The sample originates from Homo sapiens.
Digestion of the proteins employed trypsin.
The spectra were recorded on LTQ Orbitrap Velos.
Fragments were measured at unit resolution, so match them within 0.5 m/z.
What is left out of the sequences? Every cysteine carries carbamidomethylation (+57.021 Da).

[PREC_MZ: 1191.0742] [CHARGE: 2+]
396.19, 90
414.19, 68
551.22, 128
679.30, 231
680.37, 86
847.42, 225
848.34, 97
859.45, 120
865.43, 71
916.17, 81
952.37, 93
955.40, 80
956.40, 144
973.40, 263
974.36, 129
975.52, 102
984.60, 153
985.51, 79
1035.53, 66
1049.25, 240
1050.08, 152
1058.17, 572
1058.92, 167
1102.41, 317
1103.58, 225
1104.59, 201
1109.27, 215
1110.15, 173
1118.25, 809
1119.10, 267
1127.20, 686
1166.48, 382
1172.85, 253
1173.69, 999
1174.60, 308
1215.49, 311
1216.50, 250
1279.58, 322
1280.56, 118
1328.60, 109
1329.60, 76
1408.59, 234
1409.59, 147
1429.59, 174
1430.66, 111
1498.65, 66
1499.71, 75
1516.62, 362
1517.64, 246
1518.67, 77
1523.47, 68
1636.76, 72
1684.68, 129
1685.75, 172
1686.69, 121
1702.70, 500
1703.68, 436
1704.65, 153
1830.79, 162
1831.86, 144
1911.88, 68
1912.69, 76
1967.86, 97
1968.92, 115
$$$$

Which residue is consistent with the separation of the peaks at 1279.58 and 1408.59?
The distance between the peaks is 129.01, which fits the residue mass of glutamate (E), 129.04.

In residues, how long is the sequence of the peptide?
Residues: 19.

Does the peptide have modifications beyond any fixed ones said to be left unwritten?
No.

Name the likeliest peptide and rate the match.
HEFHKWSTIIENNFQEGHK - confident, 99%

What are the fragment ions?
396.19  b3-H2O
414.19  b3
551.22  b4
679.30  b5
680.37  b5 13C
847.42  b6-H2O
859.45  y7
865.43  b6
916.17  y15²⁺
952.37  b7
955.40  y8-H2O
956.40  b15²⁺ or y8-NH3
973.40  y8
974.36  y8 13C
984.60  y16²⁺
1035.53  b8-H2O
1058.17  y17²⁺
1102.41  y9
1103.58  y9 13C
1118.25  b18²⁺
1166.48  b9
1215.49  y10
1216.50  y10 13C
1279.58  b10
1280.56  b10 13C
1328.60  y11
1329.60  y11 13C
1408.59  b11
1409.59  b11 13C
1429.59  y12
1430.66  y12 13C
1498.65  y13-H2O
1499.71  y13-NH3
1516.62  y13
1517.64  y13 13C
1636.76  b13
1684.68  y14-H2O
1685.75  y14-NH3
1686.69  y14-NH3 13C
1702.70  y14
1703.68  y14 13C
1830.79  y15
1831.86  y15 13C
1911.88  b15
1912.69  b15 13C
1967.86  y16
1968.92  y16 13C

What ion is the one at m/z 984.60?
The annotation at m/z 984.60 is y16²⁺, which stands for the last 16 residues (HKWSTIIENNFQEGHK), charge 2+.

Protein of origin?
Interferon-induced GTP-binding protein Mx1 (MX1, P20591), residues 409 to 427.